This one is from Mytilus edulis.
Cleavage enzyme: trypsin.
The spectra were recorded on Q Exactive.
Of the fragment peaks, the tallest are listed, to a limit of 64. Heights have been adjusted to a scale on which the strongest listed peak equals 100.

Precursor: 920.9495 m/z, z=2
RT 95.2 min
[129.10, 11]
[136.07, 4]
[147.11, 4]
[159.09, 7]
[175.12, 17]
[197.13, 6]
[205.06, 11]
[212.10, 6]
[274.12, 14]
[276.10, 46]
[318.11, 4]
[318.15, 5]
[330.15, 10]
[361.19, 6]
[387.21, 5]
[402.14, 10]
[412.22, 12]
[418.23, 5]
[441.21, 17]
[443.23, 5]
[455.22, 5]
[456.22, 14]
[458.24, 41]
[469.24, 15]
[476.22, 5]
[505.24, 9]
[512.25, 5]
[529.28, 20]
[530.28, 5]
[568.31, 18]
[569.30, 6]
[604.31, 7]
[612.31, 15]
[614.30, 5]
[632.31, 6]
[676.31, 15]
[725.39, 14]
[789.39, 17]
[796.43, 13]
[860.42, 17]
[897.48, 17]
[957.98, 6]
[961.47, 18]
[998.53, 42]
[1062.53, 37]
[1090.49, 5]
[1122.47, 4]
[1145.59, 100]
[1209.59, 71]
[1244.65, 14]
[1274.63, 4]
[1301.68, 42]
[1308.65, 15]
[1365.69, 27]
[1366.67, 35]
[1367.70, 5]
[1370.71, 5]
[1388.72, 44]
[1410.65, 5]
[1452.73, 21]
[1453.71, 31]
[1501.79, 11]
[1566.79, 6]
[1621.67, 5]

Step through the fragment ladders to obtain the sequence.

In neutral form, the 2+ precursor at m/z 920.9495 has a mass of 1839.884 Da.

Reading from the C-terminal end, the y series starts at water plus a proton (19.018):
y1 175.12: +156.10 = R
y ion 361.19: +186.07 = a gap (could be W, or A + D, or E + G, in either order)
y ion 458.24: +97.05 = P
y ion 529.28: +71.04 = A
y ion 676.31: +147.03 = M(+15.99)
y ion 789.39: +113.08 = L/I
y ion 860.42: +71.03 = A
y ion 961.47: +101.05 = T
y ion 1062.53: +101.06 = T
y ion 1209.59: +147.06 = F
y ion 1308.65: +99.06 = V
y ion 1365.69: +57.04 = G
y ion 1452.73: +87.04 = S
Last y ion to whole peptide (MH+): 388.16 = unidentified residues

The b ladder begins at 1.007 (a proton) and is read from the N-terminus:
b ion 276.10: +275.09 = a gap (could be M(+15.99) + Q, in either order)
b ion 476.22: +200.12 = a gap (could be L/I + S, or T + V, in either order)
b ion 632.31: +156.09 = a gap (could be R, or G + V, in either order)

Joining the ladders at b 276.10 and y 1452.73: 113.07 = L/I

Together the steps give {275.09}LSGVFTTALM[Oxidation]AP{186.07}R, with each open stretch written as its mass. Leu and Ile weigh the same, so both are written L.

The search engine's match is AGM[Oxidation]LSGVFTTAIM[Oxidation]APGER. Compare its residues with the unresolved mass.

275.09: AGM[Oxidation], 275.094 by calculation
186.07: GE, 186.064 by calculation
Its calculated mass is 1839.886 Da, and the precursor gives 1839.884.

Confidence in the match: 0.99
Assigned peaks: y1 (175.12), y3 (361.19), y4 (458.24), y5 (529.28), y6 (676.31), y7 (789.39), y8 (860.42), y9 (961.47), y10 (1062.53), y11 (1209.59), y12 (1308.65), y13 (1365.69), y14 (1452.73), b3 (276.10), b5 (476.22), b7 (632.31), y4-17 (441.21), y5-17 (512.25), y6-64 (612.31), y7-64 (725.39), y8-64 (796.43), y9-64 (897.48), y10-64 (998.53), y11-64 (1145.59), y13-64 (1301.68), y14-64 (1388.72), b3-64 (212.10), b5-64 (412.22), b6-64 (469.24), b7-64 (568.31), b7-18 (614.30), a7 (604.31), internal-GM[Oxidation]L (318.15)